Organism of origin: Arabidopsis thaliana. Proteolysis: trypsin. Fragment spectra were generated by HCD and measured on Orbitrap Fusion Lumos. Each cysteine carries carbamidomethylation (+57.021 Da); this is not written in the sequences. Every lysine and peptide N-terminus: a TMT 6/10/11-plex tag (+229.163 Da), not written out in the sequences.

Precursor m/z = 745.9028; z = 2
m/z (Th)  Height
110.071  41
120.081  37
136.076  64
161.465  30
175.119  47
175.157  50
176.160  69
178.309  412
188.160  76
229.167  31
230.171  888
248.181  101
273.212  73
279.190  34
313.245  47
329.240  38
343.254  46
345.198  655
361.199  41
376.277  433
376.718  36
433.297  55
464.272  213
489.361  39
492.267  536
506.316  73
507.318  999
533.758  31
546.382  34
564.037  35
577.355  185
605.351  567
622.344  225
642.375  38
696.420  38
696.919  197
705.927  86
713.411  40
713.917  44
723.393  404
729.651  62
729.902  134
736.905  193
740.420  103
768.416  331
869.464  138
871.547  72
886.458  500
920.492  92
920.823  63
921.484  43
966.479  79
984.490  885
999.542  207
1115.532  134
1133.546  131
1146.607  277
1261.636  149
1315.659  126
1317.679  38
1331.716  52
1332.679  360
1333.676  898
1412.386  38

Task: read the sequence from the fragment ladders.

Taking the precursor at m/z 745.9028 with its charge of 2+, we get a neutral mass of 1489.791 Da.

The y ladder begins at 19.018 (water plus a proton) and is read from the C-terminus:
y1 376.277: +357.259 = K(+229.16)
y2 507.318: +131.041 = M
y3 622.344: +115.026 = D
y4 723.393: +101.049 = T
y5 886.458: +163.065 = Y
y6 999.542: +113.084 = L/I
y7 1146.607: +147.065 = F
Delta (MH+ - last y): 344.19 = D with the terminal +229.16

b series, reading in from the N-terminus, initial value a proton (1.007):
b1 345.198: +344.191 = D with the terminal +229.16
b2 492.267: +147.069 = F
b3 605.351: +113.084 = L/I
b4 768.416: +163.065 = Y
b5 869.464: +101.048 = T
b6 984.490: +115.026 = D
b7 1115.532: +131.042 = M
The whole peptide (MH+ - H2O) lies 357.26 above the last b ion, matching K(+229.16)

The matching sequence is DFLYTDMK, which has a calculated mass of 1489.789 Da. The steps do not tell L from I, so the letters chosen there are not shown by the ladders.

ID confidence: very high, 99%
Ion assignments:
m/z 376.277: y1
m/z 507.318: y2
m/z 622.344: y3
m/z 723.393: y4
m/z 886.458: y5
m/z 999.542: y6
m/z 1146.607: y7
m/z 345.198: b1
m/z 492.267: b2
m/z 605.351: b3
m/z 768.416: b4
m/z 869.464: b5
m/z 984.490: b6
m/z 1115.532: b7
m/z 966.479: b6-H2O
m/z 464.272: a2
m/z 577.355: a3
m/z 740.420: a4
m/z 736.905: precursor-H2O 2+
m/z 120.081: imm F
m/z 136.076: imm Y
m/z 230.171: intact tag